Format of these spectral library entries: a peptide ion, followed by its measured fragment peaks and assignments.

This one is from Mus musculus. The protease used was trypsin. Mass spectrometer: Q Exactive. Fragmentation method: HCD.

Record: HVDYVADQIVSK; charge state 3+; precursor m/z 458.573
101.071	11 <imm(Q)>
110.072	55 <imm(H)>
120.081	5
129.102	31 <y1-H2O>
130.086	19 <y1-NH3>
133.061	7
136.076	18 <imm(Y)>
143.118	25 <VA-CO internal>
145.097	9
147.113	40 <y1>
155.082	7
157.133	9
171.113	12 <VA internal>
173.092	20
185.128	6
185.164	6
187.071	11 <AD internal>
187.108	7 <VS internal>
187.144	6
201.087	6
209.139	20 <a2>
215.101	6 <VD internal>
216.135	8 <y2-H2O>
234.145	50 <y2>
235.118	7
237.134	39 <b2>
242.149	5 <QI internal>
243.145	10
244.093	27 <DQ internal>
266.162	5
268.165	9
271.139	10
284.172	6
293.651	6
314.182	6
315.130	19 <ADQ internal>
333.213	33 <y3>
334.151	22 <b3-H2O>
342.177	6
349.192	6
352.161	37 <b3>
357.176	16 <DQI internal>
417.290	6
428.212	12 <ADQI internal>
446.297	19 <y4>
449.284	17
462.271	7
487.229	30 <a4>
515.224	100 <b4>
517.291	8
557.330	13 <y5-NH3>
574.357	14 <y5>
586.294	11 <a5>
587.393	6
614.290	35 <b5>
631.377	16
632.311	8
632.367	11
685.333	7 <b6>
689.381	29 <y6>
745.399	16
760.419	36 <y7>
818.438	8
928.408	6 <b8>
Conf.: confident

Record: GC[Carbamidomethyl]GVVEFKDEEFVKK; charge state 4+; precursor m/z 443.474
101.071	13
102.055	4 <imm(E)>
120.081	22 <imm(F)>
127.050	3
129.102	100 <y1-H2O>
130.086	7 <y1-NH3>
136.076	5
143.118	3
147.113	15 <y1>
156.011	3
157.097	11 <GV internal>
171.113	3
171.149	4
175.119	3
184.006	5
184.072	3
185.165	3
190.064	8 <a2>
197.128	2
201.033	15
201.123	9 <VE-CO internal>
211.144	3
218.059	13 <b2>
223.107	3
228.171	4 <VK internal>
229.118	10 <VE internal>
249.123	3
256.166	2 <GVV internal>
257.197	3 <y2-H2O>
261.177	4 <y4^2>
272.172	5
275.081	3 <b3>
275.208	12 <y2>
276.170	5 <FK internal>
311.155	3
317.129	4 <C[Carbamidomethyl]GV internal>
374.275	5 <y3>
390.546	3 <y9^3>
424.964	3
429.219	3 <y14^4>
434.963	3
466.583	5 <y11^3>
473.292	2
502.241	3
503.264	3 <y8-NH3^2>
511.779	6 <y8^2>
521.183	2
521.343	5 <y4>
585.315	17 <y9^2>
618.285	2
640.829	16 <y10-H2O^2>
649.282	2
649.835	10 <y10^2>
650.328	5
690.365	2 <y11-H2O^2>
699.370	20 <y11^2>
715.415	4
748.347	2
779.437	3 <y6>
894.455	11 <y7>
1022.548	4 <y8>
1024.464	2
1123.521	2
1169.618	2 <y9>
Conf.: confident

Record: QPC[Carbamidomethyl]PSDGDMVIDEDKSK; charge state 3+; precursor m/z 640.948
104.053	35 <imm(M)>
110.072	6
116.017	7
120.081	6
129.103	49 <y1-H2O>
130.086	9 <y1-NH3>
133.043	41 <imm(C(cam))>
136.076	9
147.113	17 <y1>
157.097	8 <PS-CO internal>
181.097	17
185.091	7 <PS internal>
185.165	14
203.121	6
207.100	7
208.108	17 <b2-H2O>
209.092	23 <b2-NH3>
226.118	13 <b2>
229.118	13 <ID internal>
234.145	17 <y2>
235.118	10
244.130	13 <DK internal>
258.089	6 <PC[Carbamidomethyl] internal>
288.082	6 <DGD internal>
300.118	8 <PSD internal>
326.170	7
362.240	19 <y3>
368.137	6 <b3-H2O>
369.122	59 <b3-NH3>
397.232	7
417.713	22 <y7^2>
470.192	6
472.169	29 <PSDGD internal>
472.276	30
473.181	8
477.267	17 <y4>
494.258	9
504.209	9
553.207	6 <b5-NH3>
577.301	9
588.297	8 <y5-H2O>
603.208	8 <PSDGDM internal>
606.308	28 <y5>
618.794	6 <y11^2>
623.258	8
634.940	7 <precursor-H2O^3>
667.250	10 <b6-H2O>
668.233	6 <b6-NH3>
702.273	7
703.317	8 <y6-H2O>
719.817	9 <y13^2>
721.336	79 <y6>
768.348	44 <y14^2>
816.404	7 <y7-H2O>
834.421	100 <y7>
839.298	60 <b8-H2O>
848.863	7
857.312	15 <b8>
933.485	30 <y8>
970.335	47 <b9-H2O>
988.346	13 <b9>
1064.521	10 <y9>
1069.411	22 <b10-H2O>
1070.402	10 <b10-NH3>
Conf.: confident

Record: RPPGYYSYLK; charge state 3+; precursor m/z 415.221
110.072	2
119.050	6
120.081	6
129.053	2
129.102	11 <y1-H2O>
130.086	7 <y1-NH3>
133.086	2
136.076	100 <imm(Y)>
143.118	2
147.113	12 <y1>
157.109	3
157.134	5
159.092	5
173.128	3
175.119	5
183.149	3
185.129	3
195.113	2 <PP internal>
196.144	4
197.128	7
201.124	2
211.144	2
214.086	2
214.155	3
223.108	10 <YS-CO internal>
237.135	2 <b2-NH3>
242.150	1
242.186	2 <y2-H2O>
249.160	2
251.103	9 <YS internal>
254.161	12 <b2>
260.197	13 <y2>
272.153	2
274.187	15
290.150	1
299.139	1
309.204	2
344.977	2
349.685	1
358.221	6
380.240	8 <a4>
389.214	5
396.155	6
406.734	5
408.236	35 <b4>
423.260	5 <y3>
446.271	2
502.298	1
505.297	2
510.292	15 <y4>
526.278	3
529.310	4
533.305	4
534.273	2
539.283	4
543.304	14 <a5>
571.299	16 <b5>
589.331	7
618.384	2
646.388	6
655.345	1 <y5-H2O>
673.356	9 <y5>
706.367	2
715.438	2
Conf.: confident

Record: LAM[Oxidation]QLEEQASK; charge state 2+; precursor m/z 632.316
102.055	27 <imm(E)>
107.903	15
110.072	57
120.081	37
129.102	65 <y1-H2O>
130.086	20 <y1-NH3>
131.082	25
136.077	25
136.696	17
138.055	31
140.008	19
147.113	63 <y1>
157.134	39 <a2>
165.069	28
167.687	18
175.119	100
185.129	34 <b2>
199.181	18
201.124	26
202.053	20
220.755	17
234.146	38 <y2>
246.199	17
248.489	18
271.175	41
276.101	37
280.128	20
280.987	20
305.182	23 <y3>
345.176	25
350.194	20
395.947	19
406.297	26
453.170	26
508.256	41 <y9-CH4SO^2>
522.735	25
540.252	35 <y9^2>
562.285	34 <y5>
614.363	42
615.350	25
691.326	86 <y6>
712.312	20
734.508	21
761.354	20
804.406	93 <y7>
915.441	61 <y8-NH3>
932.470	48 <y8>
984.970	24
Conf.: confident